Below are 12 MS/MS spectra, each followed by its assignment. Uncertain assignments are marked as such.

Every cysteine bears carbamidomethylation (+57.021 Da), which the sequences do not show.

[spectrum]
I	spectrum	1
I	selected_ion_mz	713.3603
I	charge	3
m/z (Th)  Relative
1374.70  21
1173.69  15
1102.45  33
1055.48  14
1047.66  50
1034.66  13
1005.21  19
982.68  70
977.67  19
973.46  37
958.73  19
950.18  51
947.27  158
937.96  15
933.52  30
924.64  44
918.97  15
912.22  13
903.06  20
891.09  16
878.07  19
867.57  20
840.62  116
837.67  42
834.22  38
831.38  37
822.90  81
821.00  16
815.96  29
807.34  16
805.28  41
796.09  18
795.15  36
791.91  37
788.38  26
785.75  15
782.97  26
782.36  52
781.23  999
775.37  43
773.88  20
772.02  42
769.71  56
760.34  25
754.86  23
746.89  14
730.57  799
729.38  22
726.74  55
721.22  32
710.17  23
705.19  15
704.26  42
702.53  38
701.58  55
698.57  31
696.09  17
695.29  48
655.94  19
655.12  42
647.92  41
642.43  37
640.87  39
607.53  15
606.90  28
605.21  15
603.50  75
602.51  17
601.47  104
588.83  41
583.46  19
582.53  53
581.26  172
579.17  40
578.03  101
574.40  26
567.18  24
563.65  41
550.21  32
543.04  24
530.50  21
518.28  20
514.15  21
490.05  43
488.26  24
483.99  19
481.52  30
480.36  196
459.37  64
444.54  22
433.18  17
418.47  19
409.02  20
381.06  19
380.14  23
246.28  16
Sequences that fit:
1. AS(+79.97)LLLTPSQLM(+15.99)QSAAAAAAAR | 85%
2. ASLLLT(+79.97)PSQLM(+15.99)QSAAAAAAAR | 10%
Error: -0.6 ppm
Backbone bonds with an ion: 10 of 20
Fragment assignments under the best match: y10²⁺ at 444.54 | y5 at 459.37 | b5-H3PO4 at 480.36 | b5-H3PO4 isotope at 481.52 | y6 at 530.50 | y12²⁺ at 574.40 | b6-H3PO4 at 581.26 | y7 at 601.47 | y7 isotope at 602.51 | y15²⁺ at 730.57 | y16²⁺ at 781.23 | y17²⁺ at 837.67 | b16²⁺ at 840.62 | b19²⁺ at 947.27 | b20²⁺ at 982.68

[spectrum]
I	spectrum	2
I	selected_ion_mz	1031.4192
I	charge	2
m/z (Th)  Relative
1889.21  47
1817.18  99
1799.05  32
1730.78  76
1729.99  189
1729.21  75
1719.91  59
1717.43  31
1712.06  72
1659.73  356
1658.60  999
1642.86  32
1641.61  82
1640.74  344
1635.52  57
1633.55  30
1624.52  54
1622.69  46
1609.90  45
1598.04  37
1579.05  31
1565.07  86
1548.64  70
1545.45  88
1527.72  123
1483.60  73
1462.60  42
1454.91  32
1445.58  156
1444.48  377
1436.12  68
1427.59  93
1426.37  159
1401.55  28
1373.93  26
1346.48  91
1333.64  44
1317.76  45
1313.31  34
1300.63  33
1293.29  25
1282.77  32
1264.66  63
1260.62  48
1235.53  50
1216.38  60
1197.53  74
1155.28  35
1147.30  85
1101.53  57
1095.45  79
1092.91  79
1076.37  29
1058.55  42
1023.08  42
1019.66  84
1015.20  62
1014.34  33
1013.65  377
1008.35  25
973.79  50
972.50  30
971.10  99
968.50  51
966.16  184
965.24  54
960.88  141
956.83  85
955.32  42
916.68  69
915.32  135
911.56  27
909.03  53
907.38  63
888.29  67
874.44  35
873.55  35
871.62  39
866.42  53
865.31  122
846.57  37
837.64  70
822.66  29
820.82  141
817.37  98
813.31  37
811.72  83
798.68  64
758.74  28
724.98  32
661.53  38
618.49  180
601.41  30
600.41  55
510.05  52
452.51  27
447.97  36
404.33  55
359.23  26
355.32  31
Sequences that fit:
1. NTPNSM(+15.99)S(+79.97)SADDDITIASNL | 55%
2. NTPNSM(+15.99)SS(+79.97)ADDDITIASNL | 25%
3. NT(+79.97)PNSM(+15.99)SSADDDITIASNL | 10%
4. NTPNS(+79.97)M(+15.99)SSADDDITIASNL | 10%
Fragment assignments under the best match: y4 at 404.33 | y6-H2O at 600.41 | y6 at 618.49 | b8-H3PO4 at 817.37 | y8 at 846.57 | b9-H3PO4 at 888.29 | b8 at 915.32 | y10-H2O at 1058.55 | b10 at 1101.53 | y11 at 1147.30 | b11 at 1216.38 | b12-H2O at 1313.31 | b13-H3PO4 at 1346.48 | y13 at 1401.55 | b13-H2O at 1426.37 | b13 at 1444.48 | b13 isotope at 1445.58 | b14-H2O at 1527.72 | b14 at 1545.45 | y14 at 1548.64 | y15 at 1635.52 | b15-H2O at 1640.74 | b15 at 1658.60 | b15 isotope at 1659.73

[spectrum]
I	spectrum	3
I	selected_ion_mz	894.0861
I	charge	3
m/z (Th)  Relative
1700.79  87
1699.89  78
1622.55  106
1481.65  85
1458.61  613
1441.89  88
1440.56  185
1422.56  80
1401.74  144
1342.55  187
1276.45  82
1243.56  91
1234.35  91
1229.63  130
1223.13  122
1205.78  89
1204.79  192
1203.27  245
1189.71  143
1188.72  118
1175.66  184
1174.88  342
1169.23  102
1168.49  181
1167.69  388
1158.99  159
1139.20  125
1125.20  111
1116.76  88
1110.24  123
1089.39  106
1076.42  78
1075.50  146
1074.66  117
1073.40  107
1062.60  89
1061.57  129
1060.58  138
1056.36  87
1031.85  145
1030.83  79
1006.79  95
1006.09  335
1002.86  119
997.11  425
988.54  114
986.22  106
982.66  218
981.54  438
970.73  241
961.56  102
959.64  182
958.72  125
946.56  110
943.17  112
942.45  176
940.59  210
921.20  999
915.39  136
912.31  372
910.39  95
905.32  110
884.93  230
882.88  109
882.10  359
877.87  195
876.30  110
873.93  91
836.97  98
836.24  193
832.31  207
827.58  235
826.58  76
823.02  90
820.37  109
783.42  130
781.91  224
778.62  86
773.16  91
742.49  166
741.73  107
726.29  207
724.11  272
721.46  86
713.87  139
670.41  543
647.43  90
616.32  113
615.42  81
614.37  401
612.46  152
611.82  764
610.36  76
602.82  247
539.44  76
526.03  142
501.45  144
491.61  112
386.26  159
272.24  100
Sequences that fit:
1. SS(+79.97)DSGNLVSGSSATGAPGSPTLPAAVNAK | 40%
2. S(+79.97)SDSGNLVSGSSATGAPGSPTLPAAVNAK | 30%
3. SSDS(+79.97)GNLVSGSSATGAPGSPTLPAAVNAK | 20%
Fragment assignments under the best match: b3-H3PO4 at 272.24 | b6-H2O at 610.36 | y13²⁺ at 611.82 | y14²⁺ at 647.43 | y7 at 670.41 | y16²⁺ at 726.29 | b17²⁺ at 778.62 | y8 at 783.42 | y20²⁺ at 877.87 | b9-NH3 at 910.39 | y21²⁺ at 921.20 | b21-H2O²⁺ at 940.59 | y22²⁺ at 970.73 | y10 at 981.54 | y10 isotope at 982.66 | b22-H2O²⁺ at 997.11 | b22²⁺ at 1006.09 | b12-H3PO4 at 1060.58 | b25-H2O²⁺ at 1116.76 | b26²⁺ at 1174.88 | b13 at 1229.63 | b16 at 1458.61 | b19 at 1699.89 | b19 isotope at 1700.79

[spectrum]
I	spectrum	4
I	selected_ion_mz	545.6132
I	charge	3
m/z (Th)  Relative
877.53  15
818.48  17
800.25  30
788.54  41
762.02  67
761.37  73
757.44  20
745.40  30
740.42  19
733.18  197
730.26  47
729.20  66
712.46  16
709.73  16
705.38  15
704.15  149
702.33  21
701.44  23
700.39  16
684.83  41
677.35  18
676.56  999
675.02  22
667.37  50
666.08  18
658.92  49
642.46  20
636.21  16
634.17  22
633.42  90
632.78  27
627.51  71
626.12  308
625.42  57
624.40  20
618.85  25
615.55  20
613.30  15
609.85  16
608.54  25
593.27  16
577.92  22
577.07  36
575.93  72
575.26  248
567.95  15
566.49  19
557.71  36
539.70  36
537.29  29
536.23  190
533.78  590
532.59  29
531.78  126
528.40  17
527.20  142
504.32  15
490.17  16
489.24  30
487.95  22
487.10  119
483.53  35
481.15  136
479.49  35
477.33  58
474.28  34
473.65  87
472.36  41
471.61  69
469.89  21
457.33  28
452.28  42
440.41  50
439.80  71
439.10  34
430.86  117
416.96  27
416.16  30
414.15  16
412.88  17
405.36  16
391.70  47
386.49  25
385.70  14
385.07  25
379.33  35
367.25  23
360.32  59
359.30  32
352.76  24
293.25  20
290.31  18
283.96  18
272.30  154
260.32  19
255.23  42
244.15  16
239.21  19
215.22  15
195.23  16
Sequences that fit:
1. LGITTSTTRPPAS(+79.97)PR | 70%
2. LGITTSTT(+79.97)RPPASPR | 20%
Fragment assignments under the best match: y2 at 272.30 | y7²⁺ at 430.86 | y3 at 439.10 | y8²⁺ at 481.15 | y9²⁺ at 531.78 | y10²⁺ at 575.26 | y11²⁺ at 626.12 | b13-H3PO4²⁺ at 633.42 | y12²⁺ at 676.56 | y6 at 704.15 | y13²⁺ at 733.18

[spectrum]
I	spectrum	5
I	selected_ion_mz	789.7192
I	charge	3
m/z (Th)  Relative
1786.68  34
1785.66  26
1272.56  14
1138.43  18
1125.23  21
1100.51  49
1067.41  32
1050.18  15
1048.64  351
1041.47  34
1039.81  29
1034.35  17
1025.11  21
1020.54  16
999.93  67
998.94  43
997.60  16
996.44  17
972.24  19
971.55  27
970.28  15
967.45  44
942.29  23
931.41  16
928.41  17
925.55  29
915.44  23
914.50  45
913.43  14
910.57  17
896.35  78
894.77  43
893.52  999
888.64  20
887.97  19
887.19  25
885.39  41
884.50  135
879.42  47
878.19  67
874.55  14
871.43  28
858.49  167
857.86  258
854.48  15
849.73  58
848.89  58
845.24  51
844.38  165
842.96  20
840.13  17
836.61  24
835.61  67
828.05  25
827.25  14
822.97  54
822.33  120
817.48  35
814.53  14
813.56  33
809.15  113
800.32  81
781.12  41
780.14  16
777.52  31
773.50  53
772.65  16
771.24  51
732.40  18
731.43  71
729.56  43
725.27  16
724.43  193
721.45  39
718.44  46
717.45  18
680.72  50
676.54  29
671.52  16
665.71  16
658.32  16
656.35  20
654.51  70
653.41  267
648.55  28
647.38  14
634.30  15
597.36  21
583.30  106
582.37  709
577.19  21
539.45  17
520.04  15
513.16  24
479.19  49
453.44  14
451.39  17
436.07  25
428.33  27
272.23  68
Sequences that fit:
1. AAS(+79.97)GPLPAVAANGTAAGDAAAPGGVPR | 90%
2. AASGPLPAVAANGT(+79.97)AAGDAAAPGGVPR | 10%
Error: -0.9 ppm
Backbone bonds with an ion: 11 of 26
Fragment assignments under the best match: y2 at 272.23 | y4 at 428.33 | b6-H3PO4 at 479.19 | b6 at 577.19 | y6 at 582.37 | y6 isotope at 583.30 | b8-H3PO4 at 647.38 | y7 at 653.41 | y7 isotope at 654.51 | y8 at 724.43 | y8 isotope at 725.27 | b17²⁺ at 729.56 | b19-H3PO4²⁺ at 773.50 | y9-H2O at 777.52 | b20-H3PO4²⁺ at 809.15 | b19-H2O²⁺ at 813.56 | b10-H3PO4 at 817.48 | b19²⁺ at 822.33 | b9 at 844.38 | b9 isotope at 845.24 | b20-H2O²⁺ at 848.89 | b20²⁺ at 857.86 | b21-H2O²⁺ at 884.50 | y11 at 967.45 | b24²⁺ at 998.94 | b25²⁺ at 1048.64 | b12 at 1100.51

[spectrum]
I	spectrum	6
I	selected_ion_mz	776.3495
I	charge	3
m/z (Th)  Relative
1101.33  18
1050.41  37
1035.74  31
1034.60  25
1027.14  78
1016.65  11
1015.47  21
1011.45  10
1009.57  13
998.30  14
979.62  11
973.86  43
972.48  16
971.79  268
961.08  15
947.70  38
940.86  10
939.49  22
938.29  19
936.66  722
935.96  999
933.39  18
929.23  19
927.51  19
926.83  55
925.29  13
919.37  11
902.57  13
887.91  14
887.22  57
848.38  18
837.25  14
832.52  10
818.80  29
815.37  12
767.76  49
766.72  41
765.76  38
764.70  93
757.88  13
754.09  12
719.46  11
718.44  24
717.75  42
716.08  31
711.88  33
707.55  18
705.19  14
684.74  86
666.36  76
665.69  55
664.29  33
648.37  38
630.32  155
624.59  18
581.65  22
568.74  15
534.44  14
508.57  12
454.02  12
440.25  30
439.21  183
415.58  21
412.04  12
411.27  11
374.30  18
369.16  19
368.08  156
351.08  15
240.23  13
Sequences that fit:
1. EQQAPNESLAPM(+15.99)SVHPPS(+79.97)PSK | 50%
2. EQQAPNESLAPM(+15.99)SVHPPSPS(+79.97)K | 25%
3. EQQAPNESLAPM(+15.99)S(+79.97)VHPPSPSK | 20%
Fragment assignments under the best match: b3-H2O at 368.08 | b3-H2O isotope at 369.16 | b4-H2O at 439.21 | y11²⁺ at 630.32 | y12²⁺ at 665.69 | y19-H2O³⁺ at 684.74 | y17²⁺ at 935.96 | y18²⁺ at 971.79 | y9 at 1015.47 | y9 isotope at 1016.65 | y19²⁺ at 1035.74

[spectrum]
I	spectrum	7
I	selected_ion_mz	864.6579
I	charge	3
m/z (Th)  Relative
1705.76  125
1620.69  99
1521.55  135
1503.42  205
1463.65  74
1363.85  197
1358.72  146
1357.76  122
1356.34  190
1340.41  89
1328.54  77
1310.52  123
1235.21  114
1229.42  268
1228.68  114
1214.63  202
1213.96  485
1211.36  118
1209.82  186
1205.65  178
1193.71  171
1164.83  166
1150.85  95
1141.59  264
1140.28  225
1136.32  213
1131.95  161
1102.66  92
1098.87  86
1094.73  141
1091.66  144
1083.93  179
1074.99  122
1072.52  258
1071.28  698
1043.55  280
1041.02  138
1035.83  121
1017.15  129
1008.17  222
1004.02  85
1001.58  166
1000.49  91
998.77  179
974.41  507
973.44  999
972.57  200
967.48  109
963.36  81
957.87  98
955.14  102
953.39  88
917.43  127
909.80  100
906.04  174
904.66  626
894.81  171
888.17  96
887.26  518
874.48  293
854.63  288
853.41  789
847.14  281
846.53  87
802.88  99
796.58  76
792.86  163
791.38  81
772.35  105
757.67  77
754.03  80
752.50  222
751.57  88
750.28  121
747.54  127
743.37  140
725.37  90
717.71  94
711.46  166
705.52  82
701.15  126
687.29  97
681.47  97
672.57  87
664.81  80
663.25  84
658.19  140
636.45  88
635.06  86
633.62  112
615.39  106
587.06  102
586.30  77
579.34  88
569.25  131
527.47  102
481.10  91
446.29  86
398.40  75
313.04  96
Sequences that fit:
1. GLS(+79.97)AGLDDYVYEDNLDNDDDFM(+15.99) | 99%
Error: -2.0 ppm
Backbone bonds with an ion: 10 of 21
Fragment assignments: y2 at 313.04 | b6 at 579.34 | b12-H3PO4²⁺ at 633.62 | y5 at 658.19 | y6-H2O at 754.03 | y6 at 772.35 | b8-H2O at 791.38 | b14²⁺ at 796.58 | b15²⁺ at 853.41 | b9-H3PO4 at 874.48 | y7 at 887.26 | y7 isotope at 888.17 | b10-H3PO4 at 973.44 | b10-H3PO4 isotope at 974.41 | y8 at 1000.49 | b10 at 1071.28 | b20-H3PO4²⁺ at 1091.66 | b21²⁺ at 1213.96 | y10 at 1229.42 | y12 at 1521.55 | y13 at 1620.69 | b15 at 1705.76

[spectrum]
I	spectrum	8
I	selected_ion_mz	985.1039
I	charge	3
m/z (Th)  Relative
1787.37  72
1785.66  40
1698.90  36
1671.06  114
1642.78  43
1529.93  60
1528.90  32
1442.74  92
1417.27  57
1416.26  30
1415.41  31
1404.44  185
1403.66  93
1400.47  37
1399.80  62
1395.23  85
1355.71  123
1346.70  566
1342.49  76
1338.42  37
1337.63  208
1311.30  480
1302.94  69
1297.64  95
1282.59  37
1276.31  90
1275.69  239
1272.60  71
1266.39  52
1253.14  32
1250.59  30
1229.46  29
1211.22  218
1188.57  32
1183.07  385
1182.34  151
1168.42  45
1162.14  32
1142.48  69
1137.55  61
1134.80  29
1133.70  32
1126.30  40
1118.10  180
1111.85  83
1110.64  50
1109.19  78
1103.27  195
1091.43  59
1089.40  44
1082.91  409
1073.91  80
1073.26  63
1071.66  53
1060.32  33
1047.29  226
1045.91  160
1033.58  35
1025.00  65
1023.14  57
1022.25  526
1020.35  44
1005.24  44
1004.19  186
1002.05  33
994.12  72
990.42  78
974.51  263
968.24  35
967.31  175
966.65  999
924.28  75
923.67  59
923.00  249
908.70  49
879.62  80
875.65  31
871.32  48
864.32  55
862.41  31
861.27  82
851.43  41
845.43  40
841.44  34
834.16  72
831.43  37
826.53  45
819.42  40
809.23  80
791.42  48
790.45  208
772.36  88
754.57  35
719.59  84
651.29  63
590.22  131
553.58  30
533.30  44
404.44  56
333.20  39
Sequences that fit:
1. TS(+79.97)LTS(+79.97)VDSASPSPAYELLLAAEGEAADK | 25%
2. TS(+79.97)LT(+79.97)SVDSASPSPAYELLLAAEGEAADK | 20%
3. TSLT(+79.97)S(+79.97)VDSASPSPAYELLLAAEGEAADK | 15%
4. T(+79.97)S(+79.97)LTSVDSASPSPAYELLLAAEGEAADK | 10%
Fragment assignments under the best match: y3 at 333.20 | y5 at 533.30 | y6 at 590.22 | b6-H3PO4 at 651.29 | y7 at 719.59 | y8-H2O at 772.36 | y8 at 790.45 | y8 isotope at 791.42 | y9 at 861.27 | y9 isotope at 862.41 | b7 at 864.32 | y18²⁺ at 923.00 | b9-H3PO4 at 924.28 | y19²⁺ at 966.65 | y10 at 974.51 | b18²⁺ at 990.42 | y20²⁺ at 1002.05 | b9-H2O at 1004.19 | b9-H2O isotope at 1005.24 | b9 at 1022.25 | b9 isotope at 1023.14 | b20-H3PO4²⁺ at 1033.58 | y21²⁺ at 1045.91 | b19²⁺ at 1047.29 | b20²⁺ at 1082.91 | b10-H2O at 1091.43 | y22²⁺ at 1103.27 | b21²⁺ at 1118.10 | b22-H3PO4²⁺ at 1133.70 | b23-H3PO4²⁺ at 1162.14 | b22²⁺ at 1182.34 | b23²⁺ at 1211.22 | b24²⁺ at 1275.69 | b26-H3PO4²⁺ at 1297.64 | b25²⁺ at 1311.30 | b26-H2O²⁺ at 1337.63 | b26²⁺ at 1346.70 | b27-H2O²⁺ at 1395.23 | b27²⁺ at 1404.44

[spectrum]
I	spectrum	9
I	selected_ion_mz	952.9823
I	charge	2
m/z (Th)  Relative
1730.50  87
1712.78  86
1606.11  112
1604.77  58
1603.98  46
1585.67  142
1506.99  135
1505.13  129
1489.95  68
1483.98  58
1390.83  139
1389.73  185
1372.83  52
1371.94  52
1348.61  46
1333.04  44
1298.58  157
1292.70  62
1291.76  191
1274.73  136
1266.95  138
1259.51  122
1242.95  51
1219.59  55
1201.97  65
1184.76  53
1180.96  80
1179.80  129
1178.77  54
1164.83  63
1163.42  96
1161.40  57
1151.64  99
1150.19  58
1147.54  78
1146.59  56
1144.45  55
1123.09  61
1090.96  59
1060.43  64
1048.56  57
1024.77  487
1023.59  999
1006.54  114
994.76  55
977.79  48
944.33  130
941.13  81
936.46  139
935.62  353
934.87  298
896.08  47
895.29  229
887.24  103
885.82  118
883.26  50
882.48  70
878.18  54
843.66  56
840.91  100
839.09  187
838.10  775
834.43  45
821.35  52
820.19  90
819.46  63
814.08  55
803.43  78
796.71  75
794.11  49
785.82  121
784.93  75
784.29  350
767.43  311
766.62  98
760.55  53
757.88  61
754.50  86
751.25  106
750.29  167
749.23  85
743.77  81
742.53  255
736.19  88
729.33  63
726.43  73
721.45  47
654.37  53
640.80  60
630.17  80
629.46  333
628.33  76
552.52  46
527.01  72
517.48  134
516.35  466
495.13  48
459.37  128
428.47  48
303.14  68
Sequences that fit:
1. NSVGS(+79.97)NSGVAPLLLGGVGAR | 75%
2. NS(+79.97)VGSNSGVAPLLLGGVGAR | 15%
3. NSVGSNS(+79.97)GVAPLLLGGVGAR | 10%
Fragment assignments under the best match: y3 at 303.14 | y5 at 459.37 | y6 at 516.35 | y6 isotope at 517.48 | b7-H3PO4 at 628.33 | y7 at 629.46 | b7 at 726.43 | y8 at 742.53 | b9-H3PO4 at 784.29 | b9 at 882.48 | y19-H2O²⁺ at 887.24 | y10-NH3 at 935.62 | parent-H2O²⁺ at 944.33 | y11 at 1023.59 | y11 isotope at 1024.77 | b12-NH3 at 1146.59 | b13-H3PO4 at 1178.77 | y13 at 1179.80 | y13 isotope at 1180.96 | y14 at 1266.95 | b14-H3PO4 at 1291.76 | b14-H3PO4 isotope at 1292.70 | b14 at 1389.73 | b14 isotope at 1390.83 | y17-H3PO4 at 1506.99 | y18-H3PO4 at 1606.11

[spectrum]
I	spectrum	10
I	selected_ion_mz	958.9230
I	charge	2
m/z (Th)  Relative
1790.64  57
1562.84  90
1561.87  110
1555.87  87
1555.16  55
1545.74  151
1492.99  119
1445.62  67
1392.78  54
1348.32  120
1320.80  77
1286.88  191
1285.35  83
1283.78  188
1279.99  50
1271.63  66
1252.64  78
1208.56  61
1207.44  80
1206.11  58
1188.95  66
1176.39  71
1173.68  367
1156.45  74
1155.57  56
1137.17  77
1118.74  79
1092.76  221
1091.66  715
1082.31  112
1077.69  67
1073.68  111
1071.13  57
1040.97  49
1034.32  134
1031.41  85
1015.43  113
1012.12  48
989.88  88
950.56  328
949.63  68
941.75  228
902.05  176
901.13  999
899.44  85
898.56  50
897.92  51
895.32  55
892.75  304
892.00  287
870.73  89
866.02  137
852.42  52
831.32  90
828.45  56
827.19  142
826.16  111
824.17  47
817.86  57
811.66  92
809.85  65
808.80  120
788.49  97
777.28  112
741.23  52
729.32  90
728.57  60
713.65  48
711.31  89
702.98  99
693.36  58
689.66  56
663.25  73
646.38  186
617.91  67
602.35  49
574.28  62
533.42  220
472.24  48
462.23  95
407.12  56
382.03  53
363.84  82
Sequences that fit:
1. KES(+79.97)TANDGLCDLAVTSR | 75%
2. KEST(+79.97)ANDGLCDLAVTSR | 20%
Fragment assignments under the best match: b3-H2O at 407.12 | y4 at 462.23 | y5 at 533.42 | y6 at 646.38 | b6-H2O at 693.36 | b6 at 711.31 | b7 at 826.16 | b9-H3PO4 at 898.56 | y9 at 1034.32 | y10-H2O at 1073.68 | y10 at 1091.66 | y10 isotope at 1092.76 | b10 at 1156.45 | b11-H3PO4 at 1173.68 | b11 at 1271.63 | y12 at 1320.80 | y14 at 1492.99 | y15-H3PO4 at 1561.87 | y15-H3PO4 isotope at 1562.84

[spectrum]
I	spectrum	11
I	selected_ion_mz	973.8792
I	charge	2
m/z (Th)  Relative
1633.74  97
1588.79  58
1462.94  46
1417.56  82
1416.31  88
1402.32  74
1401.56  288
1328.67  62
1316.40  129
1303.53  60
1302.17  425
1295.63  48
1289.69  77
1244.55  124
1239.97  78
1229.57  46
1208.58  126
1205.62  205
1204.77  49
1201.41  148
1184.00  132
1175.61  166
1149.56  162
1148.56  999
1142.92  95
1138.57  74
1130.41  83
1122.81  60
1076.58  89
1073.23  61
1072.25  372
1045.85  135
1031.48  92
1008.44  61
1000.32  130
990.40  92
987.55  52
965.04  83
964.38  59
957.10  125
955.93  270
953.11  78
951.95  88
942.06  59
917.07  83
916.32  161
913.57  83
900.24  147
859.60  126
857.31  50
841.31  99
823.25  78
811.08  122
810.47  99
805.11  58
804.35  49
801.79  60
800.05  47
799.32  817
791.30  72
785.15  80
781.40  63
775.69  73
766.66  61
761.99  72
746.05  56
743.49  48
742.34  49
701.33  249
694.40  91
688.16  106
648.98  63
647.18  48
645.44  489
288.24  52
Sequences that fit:
1. LDPGYVTEDSAGPDGSAS(+79.97)E | 70%
2. LDPGYVTEDSAGPDGS(+79.97)ASE | 25%
Fragment assignments under the best match: y3-H3PO4 at 288.24 | b6 at 645.44 | y8-H3PO4 at 701.33 | y7 at 742.34 | y8-H2O at 781.40 | y8 at 799.32 | b8-H2O at 857.31 | parent-H2O²⁺ at 965.04 | b9 at 990.40 | y11 at 1072.25 | y11 isotope at 1073.23 | b11-H2O at 1130.41 | b11 at 1148.56 | b11 isotope at 1149.56 | y12 at 1201.41 | b12 at 1205.62 | y13 at 1302.17 | y14-H3PO4 at 1303.53 | y14 at 1401.56 | b14 at 1417.56

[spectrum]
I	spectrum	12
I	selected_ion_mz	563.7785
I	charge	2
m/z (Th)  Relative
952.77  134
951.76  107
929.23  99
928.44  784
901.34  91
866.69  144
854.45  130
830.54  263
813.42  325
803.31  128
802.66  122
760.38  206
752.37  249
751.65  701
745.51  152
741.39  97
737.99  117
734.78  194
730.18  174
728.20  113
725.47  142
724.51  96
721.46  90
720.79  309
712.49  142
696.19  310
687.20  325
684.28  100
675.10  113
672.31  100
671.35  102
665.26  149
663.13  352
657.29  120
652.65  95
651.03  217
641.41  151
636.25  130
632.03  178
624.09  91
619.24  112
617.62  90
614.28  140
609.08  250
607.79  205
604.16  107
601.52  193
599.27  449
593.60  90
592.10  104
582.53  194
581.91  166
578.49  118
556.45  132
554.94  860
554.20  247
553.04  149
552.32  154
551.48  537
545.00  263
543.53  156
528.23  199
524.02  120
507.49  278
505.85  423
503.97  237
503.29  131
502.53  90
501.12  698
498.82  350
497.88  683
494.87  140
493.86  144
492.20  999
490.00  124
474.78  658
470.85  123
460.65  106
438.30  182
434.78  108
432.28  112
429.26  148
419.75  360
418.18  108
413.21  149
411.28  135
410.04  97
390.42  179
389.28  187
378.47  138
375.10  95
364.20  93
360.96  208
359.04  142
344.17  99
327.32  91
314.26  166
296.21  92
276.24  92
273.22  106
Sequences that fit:
1. VVDTLGSS(+79.97)LR | 50%
2. VVDTLGS(+79.97)SLR | 50%
Fragment assignments under the best match: b3-H2O at 296.21 | b3 at 314.26 | b5 at 528.23 | parent-H2O²⁺ at 554.94 | y5 at 599.27 | y6 at 712.49 | b8-H3PO4 at 741.39 | y7 at 813.42 | y8-H3PO4 at 830.54 | b9-H3PO4 at 854.45 | y8 at 928.44

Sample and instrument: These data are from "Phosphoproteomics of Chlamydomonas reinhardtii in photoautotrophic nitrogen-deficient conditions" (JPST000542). Phosphopeptide-enriched digests of Chlamydomonas cells analysed by LC-MS/MS on an LTQ Orbitrap. The enzyme used for digestion was trypsin. Instrument of acquisition: LTQ Orbitrap. Fragment masses are of low resolution, good to about 0.5 m/z.